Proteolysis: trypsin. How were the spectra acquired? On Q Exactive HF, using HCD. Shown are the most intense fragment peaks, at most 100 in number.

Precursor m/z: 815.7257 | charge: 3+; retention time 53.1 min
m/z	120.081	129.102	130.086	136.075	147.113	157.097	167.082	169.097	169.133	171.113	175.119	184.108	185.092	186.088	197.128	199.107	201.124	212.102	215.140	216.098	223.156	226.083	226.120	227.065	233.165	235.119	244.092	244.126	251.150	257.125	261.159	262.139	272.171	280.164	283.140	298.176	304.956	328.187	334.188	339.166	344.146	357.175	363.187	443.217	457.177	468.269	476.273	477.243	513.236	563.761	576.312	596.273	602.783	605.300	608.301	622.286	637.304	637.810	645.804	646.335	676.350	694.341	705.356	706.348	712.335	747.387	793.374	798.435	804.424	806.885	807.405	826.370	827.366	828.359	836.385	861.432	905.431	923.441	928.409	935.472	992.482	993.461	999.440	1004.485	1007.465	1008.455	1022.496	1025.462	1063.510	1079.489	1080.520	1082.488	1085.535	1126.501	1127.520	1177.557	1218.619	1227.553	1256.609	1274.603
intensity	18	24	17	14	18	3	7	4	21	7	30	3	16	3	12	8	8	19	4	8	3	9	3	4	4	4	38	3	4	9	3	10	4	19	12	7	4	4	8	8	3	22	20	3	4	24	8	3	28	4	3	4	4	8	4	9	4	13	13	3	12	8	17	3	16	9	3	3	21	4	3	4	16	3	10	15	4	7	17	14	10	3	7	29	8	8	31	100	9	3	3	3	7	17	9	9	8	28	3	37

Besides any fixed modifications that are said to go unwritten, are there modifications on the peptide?
No, none to report.

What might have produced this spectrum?
VPHLEEVMSPVTTPTDEDVGHR
ID confidence: 99%
Lower-ranked matches: n/a

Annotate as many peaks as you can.
175.119 y1
468.269 y4
712.335 y6
827.366 y7
928.409 y8
1025.462 y9
513.236 y9²⁺
1126.501 y10
563.761 y10²⁺
1227.553 y11
197.128 b2
334.188 b3
576.312 b5
705.356 b6
804.424 b7
935.472 b8
1022.496 b9
1218.619 b11
1007.465 y9-H2O
1004.485 b9-H2O
169.133 a2
129.102 int. VG-CO
157.097 int. VG
167.082 int. SP-H2O
171.113 int. TP-CO
185.092 int. SP
199.107 int. TP
201.124 int. VT
223.156 int. HL-CO
235.119 int. PH
251.150 int. HL
280.164 int. PVT-H2O
298.176 int. PVT
344.146 int. EDV
477.243 int. PHLE
Probably mixed in: QDLPNAMNAAEITDK [z=2] - y1 147.113, b2 244.092, y2 262.139, b3 357.175, y3 363.187, y4 476.273, y6 676.350, y7 747.387, y8 861.432, y10 1063.510, y11 1177.557, y12 1274.603